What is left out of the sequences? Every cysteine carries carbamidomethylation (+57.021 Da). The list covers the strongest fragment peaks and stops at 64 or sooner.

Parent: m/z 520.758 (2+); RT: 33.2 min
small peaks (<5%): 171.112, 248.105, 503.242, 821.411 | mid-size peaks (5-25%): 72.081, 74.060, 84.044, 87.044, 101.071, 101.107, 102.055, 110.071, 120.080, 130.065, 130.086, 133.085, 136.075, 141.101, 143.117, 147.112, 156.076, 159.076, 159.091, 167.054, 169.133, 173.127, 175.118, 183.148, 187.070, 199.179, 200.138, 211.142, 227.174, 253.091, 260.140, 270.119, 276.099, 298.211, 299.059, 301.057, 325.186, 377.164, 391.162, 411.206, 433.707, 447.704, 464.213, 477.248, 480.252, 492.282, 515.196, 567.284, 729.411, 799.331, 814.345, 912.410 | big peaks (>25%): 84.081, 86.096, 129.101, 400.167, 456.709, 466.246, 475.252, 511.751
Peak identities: 147.11 = y1, 477.25 = y4, 814.35 = y7, 464.21 = y8(2+), 227.17 = b2, 298.21 = b3, 129.10 = y1-H2O, 130.09 = y1-NH3, 199.18 = a2, 511.75 = p-H2O(2+), 84.08 = K-NH3 immonium, 86.10 = L/I immonium, 101.11 = K immonium
Rank 1: ILALDCGLK with a calcium ion in place of two protons (+37.947 Da); the site is not settled
Estimated probability: 70%
Observed mass: 1039.501 Da

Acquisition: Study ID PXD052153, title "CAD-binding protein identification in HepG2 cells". The sample was taken from Homo sapiens. Conditions of this sample: strain: HepG2; material: cell lysate; genotype: stable expression of FLAG-tagged CAD; treatment: pull-down with bait FLAG-CAD; extract: anti-FLAG M2 affinity purification, on-bead tryptic digest. Digested with trypsin. Setup: Q Exactive, HCD.